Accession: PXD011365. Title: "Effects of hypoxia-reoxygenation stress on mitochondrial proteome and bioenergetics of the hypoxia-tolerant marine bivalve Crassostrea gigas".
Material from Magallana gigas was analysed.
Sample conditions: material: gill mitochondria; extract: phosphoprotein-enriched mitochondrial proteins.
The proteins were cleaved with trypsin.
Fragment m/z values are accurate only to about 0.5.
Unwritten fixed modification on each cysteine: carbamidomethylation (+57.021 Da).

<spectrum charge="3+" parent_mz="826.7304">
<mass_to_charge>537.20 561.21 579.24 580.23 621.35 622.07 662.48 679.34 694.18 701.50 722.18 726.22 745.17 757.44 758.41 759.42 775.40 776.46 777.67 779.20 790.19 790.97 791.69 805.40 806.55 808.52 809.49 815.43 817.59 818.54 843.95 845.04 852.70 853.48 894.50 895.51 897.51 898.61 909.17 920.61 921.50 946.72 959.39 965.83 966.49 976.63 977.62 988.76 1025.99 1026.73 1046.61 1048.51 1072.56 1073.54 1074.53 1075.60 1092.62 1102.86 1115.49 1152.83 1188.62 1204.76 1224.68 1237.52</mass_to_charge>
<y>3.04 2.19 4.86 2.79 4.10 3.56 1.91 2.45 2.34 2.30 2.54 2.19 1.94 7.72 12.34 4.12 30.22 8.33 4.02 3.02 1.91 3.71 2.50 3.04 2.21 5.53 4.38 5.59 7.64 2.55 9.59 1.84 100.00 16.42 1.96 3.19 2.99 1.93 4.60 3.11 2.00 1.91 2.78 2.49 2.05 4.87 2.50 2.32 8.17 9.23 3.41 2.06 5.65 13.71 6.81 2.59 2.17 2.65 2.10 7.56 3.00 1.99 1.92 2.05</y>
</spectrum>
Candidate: AM(+15.99)DTLNIPYSDPANEENSLLVR 90%
Mods: oxidation on M2 | Elemental formula: C105H168N28O39S | Monoisotopic mass: 2477.1744 Da | Mass error: -2.0 ppm | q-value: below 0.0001 | Measured neutral mass: 2477.169 Da
Annotated peaks: 621.35 [y11^2+]; 701.50 [y6]; 758.41 [b7-NH3]; 759.42 [b7-NH3 iso1]; 775.40 [b7]; 776.46 [b7 iso1]; 852.70 [y15^2+]; 959.39 [y8]; 1073.54 [y9]; 1074.53 [y9 iso1]; 1237.52 [b11]